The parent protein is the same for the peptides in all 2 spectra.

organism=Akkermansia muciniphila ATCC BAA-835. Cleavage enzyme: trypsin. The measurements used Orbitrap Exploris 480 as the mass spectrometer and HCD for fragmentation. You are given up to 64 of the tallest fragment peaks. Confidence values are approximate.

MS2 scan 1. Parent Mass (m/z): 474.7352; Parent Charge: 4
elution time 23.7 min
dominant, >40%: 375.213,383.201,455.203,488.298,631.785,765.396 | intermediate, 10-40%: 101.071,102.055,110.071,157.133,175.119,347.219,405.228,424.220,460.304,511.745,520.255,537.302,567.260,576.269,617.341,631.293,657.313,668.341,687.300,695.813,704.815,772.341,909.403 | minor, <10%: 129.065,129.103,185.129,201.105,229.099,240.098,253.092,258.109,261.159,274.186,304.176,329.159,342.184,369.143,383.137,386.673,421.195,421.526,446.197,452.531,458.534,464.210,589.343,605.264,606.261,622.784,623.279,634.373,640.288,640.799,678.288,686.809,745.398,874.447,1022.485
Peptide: RFAIEQEIHDHDMVR - 99%
Assigned peaks:
imm. Q 101.071
imm. E 102.055
imm. H 110.071
y1 175.119
EQ-H2O internal 240.098
HD internal 253.092
EQ internal 258.109
y2 274.186
b2 304.176
y5++ 329.159
a3 347.219
b3 375.213
y6++ 386.673
y3 405.228
y7-H2O++ 446.197
y7++ 455.203
a4 460.304
b4 488.298
y8++ 511.745
y4 520.255
y9-H2O++ 567.260
y9++ 576.269
a5 589.343
b5 617.341
y10-H2O++ 631.293
y10-NH3++ 631.785
y10++ 640.288
y5 657.313
y11-H2O++ 695.813
y11++ 704.815
b6 745.398
y6 772.341
b7 874.447
y7 909.403
y8 1022.485
Apparently also in the isolation window: AIPMIYNK, 2+, precursor 475.26. Ions: b2 185.129, y3 424.220, y4 537.302, y5 668.341, y6 765.396

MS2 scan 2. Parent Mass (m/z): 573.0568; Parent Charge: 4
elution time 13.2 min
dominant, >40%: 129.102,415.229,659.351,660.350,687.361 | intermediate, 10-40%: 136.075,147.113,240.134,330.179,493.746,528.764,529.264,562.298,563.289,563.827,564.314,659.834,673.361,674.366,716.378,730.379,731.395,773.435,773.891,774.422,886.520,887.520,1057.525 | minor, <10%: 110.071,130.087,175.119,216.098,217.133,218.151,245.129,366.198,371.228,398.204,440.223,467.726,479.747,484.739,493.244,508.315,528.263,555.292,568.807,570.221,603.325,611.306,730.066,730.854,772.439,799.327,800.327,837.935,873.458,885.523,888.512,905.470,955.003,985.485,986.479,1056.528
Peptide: TKSQVAKDLPPRTEEEVYAK - 99%
Assigned peaks:
y1-H2O 129.102
y1-NH3 130.087
imm. Y 136.075
y1 147.113
y2 218.151
y11+++ 440.223
y8++ 484.739
prec-NH3++++ 568.807
y10++ 611.306
y11++ 659.834
y18+++ 687.361
y12++ 716.378
y19+++ 730.066
y13++ 773.891
y14++ 837.935
y15++ 873.458
b16++ 905.470
b17++ 955.003

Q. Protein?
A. Non-specific serine/threonine protein kinase (Amuc_1769, B2UMN1).

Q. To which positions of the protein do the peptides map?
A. RFAIEQEIHDHDMVR (138-152), TKSQVAKDLPPRTEEEVYAK (917-936).

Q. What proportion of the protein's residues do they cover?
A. 35 of 1171 residues; coverage 3%.